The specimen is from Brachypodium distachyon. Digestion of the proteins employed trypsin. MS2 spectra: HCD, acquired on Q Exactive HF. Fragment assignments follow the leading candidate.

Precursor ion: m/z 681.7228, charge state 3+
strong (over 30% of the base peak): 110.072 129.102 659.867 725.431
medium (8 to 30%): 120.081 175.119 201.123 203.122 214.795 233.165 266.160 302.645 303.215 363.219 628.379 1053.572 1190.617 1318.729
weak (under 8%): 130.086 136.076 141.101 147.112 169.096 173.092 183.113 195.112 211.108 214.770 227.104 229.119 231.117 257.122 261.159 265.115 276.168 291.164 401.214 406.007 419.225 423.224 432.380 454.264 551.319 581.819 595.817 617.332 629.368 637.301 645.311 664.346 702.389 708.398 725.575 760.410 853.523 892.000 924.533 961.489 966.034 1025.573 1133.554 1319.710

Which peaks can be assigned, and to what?
725.431 -> y_6 | 110.072 -> immonium H | 659.867 -> b_11^2 | 363.219 -> y_6^2 | 1053.572 -> b_9 | 303.215 -> y_2 | 175.119 -> y_1 | 233.165 -> a_2 | 266.160 -> internal-HK | 628.379 -> y_5 | 1318.729 -> b_11 | 120.081 -> immonium F | 201.123 -> internal-VE-CO | 1190.617 -> b_10 | 617.332 -> b_5 | 853.523 -> y_7 | 261.159 -> b_2 | 708.398 -> b_12^2 | 423.224 -> internal-PPVE | 595.817 -> b_10^2 | 229.119 -> internal-VE | 892.000 -> y_15^2 | 551.319 -> y_9-H2O^2 | 702.389 -> internal-PPLEHK | 195.112 -> internal-PP | 454.264 -> internal-PVEK | 924.533 -> b_8 | 1025.573 -> a_9 | 211.108 -> internal-VE-H2O

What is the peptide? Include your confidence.
LFEARPPLEHKPPVEKR (confidence 0.99)

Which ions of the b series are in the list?
b2, b5, b8, b9, b10, b11 and b12.

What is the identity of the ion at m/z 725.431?
The ion at m/z 725.431 is y_6, corresponding to the last 6 residues (PPVEKR), charge 1+.

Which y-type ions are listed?
y1, y2, y5, y6, y7 and y15.

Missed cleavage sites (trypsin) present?
Yes, 1: after K16.